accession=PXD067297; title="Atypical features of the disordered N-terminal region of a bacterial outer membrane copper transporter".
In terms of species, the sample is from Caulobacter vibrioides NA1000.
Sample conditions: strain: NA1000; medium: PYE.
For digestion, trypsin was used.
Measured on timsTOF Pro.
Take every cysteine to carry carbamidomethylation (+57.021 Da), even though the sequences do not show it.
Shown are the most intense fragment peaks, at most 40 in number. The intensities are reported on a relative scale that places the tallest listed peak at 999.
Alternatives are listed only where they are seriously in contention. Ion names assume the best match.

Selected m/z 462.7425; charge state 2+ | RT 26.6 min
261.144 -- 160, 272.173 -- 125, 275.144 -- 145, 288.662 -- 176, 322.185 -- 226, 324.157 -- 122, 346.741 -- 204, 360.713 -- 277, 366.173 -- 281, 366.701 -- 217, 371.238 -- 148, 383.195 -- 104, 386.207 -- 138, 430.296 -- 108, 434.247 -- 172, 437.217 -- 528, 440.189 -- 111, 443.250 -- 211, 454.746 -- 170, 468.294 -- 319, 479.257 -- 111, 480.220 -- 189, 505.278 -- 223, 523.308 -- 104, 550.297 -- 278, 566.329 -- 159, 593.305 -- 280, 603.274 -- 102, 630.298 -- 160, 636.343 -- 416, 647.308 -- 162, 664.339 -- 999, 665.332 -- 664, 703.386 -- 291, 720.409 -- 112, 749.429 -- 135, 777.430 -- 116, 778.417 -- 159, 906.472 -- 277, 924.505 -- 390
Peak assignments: 664.339 = b6 | 437.217 = b4 | 636.343 = a6 | 550.297 = b5 | 322.185 = b3 | 480.220 = internal-HDIN | 647.308 = b6-NH3 | 261.144 = y2 | 749.429 = a7 | 324.157 = b6-NH3²⁺ | 777.430 = b7 | 479.257 = internal-LHDI
Peptide candidates: {"ALHDINLE": "98%"}
Modifications: none | Chemical formula: C40H65N11O14 | Theoretical neutral mass: 923.4712 Da | Cleavages seen: 5 of 7 | Organism: Caulobacter vibrioides | Neutral mass: 923.470 Da | Residues whose order the peaks leave open: A1-H3